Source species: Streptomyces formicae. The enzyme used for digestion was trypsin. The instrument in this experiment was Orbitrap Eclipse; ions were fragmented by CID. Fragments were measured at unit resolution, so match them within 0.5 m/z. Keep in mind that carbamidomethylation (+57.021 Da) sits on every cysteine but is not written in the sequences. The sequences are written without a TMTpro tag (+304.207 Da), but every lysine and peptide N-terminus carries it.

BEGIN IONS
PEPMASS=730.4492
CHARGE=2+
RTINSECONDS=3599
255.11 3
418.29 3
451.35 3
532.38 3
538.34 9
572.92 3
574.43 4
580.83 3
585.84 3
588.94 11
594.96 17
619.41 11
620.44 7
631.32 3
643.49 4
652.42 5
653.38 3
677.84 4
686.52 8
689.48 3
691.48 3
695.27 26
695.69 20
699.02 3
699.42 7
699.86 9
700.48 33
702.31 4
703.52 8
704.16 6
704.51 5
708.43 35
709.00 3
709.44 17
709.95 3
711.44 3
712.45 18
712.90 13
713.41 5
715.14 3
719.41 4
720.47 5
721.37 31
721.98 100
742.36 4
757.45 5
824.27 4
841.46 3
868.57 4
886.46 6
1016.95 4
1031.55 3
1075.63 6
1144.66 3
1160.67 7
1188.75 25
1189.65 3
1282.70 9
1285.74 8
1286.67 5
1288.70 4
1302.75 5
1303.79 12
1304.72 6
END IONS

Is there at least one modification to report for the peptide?
No reportable modification.

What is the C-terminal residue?
Arginine (R)

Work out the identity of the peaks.
y7	757.45
y8	886.46
b1	418.29
b2	574.43
b3	703.52
b7	1075.63
b7++	538.34
b8	1188.75
b8++	594.96
b9	1285.74
y2-NH3	255.11
y8-H2O	868.57
b3-NH3	686.52
p-H2O++	721.37
b8 isotope	1189.65
b9 isotope	1286.67

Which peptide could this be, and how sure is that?
LREVATTLPR
Certainty: 99%

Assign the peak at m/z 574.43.
Peak m/z 574.43 -> b2: the first 2 residues (LR), charge 1+.